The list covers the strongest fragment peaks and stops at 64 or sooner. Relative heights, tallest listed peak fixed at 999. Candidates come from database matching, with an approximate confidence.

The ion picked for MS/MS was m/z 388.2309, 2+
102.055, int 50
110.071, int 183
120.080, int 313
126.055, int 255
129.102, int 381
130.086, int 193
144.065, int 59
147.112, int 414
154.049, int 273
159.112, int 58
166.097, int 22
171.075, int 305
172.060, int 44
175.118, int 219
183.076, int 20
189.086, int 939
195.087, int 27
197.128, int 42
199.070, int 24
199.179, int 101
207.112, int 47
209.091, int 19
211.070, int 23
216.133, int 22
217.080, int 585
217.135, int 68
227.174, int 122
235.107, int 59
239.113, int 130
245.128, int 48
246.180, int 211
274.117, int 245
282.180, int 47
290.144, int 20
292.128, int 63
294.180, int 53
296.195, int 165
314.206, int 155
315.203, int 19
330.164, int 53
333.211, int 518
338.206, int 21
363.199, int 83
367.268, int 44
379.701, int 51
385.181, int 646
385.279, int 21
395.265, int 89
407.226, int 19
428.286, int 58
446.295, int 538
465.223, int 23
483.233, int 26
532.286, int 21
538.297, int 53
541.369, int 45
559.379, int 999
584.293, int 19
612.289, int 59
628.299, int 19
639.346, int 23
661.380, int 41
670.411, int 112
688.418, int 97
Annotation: 147.112 is y1, 246.180 is y2, 333.211 is y3, 446.295 is y4, 559.379 is y5, 688.418 is y6, 217.080 is b2, 330.164 is b3, 129.102 is y1-H2O, 130.086 is y1-NH3, 315.203 is y3-H2O, 428.286 is y4-H2O, 541.369 is y5-H2O, 670.411 is y6-H2O, 199.070 is b2-H2O, 189.086 is a2, 199.179 is internal IL-CO, 227.174 is internal IL, 296.195 is internal ILS-H2O, 314.206 is internal ILS, 102.055 is imm(E)
ID: SEILSVK - very high, 99%
Elemental formula: C34H62N8O12
Error: -1.9 ppm
Explained intensity: 60%
Bond coverage: 6 of 6
Protein's organism: Vibrio cholerae
Observed mass: 774.447 Da
Residues the ladder does not order: none

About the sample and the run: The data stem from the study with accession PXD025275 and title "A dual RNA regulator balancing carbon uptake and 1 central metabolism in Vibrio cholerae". The sample was sourced from Vibrio cholerae O1 biovar El Tor str. N16961. Conditions of this sample: material: cell lysate immunoprecipitate; genotype: wild type with SPA-tagged vcdP over-expression plasmid; treatment: anti-FLAG pull-down; medium: LB; time: mid-log phase. The protein sample was treated with trypsin for digestion. Mass spectrometer: Q Exactive Plus. Fragmentation method: HCD.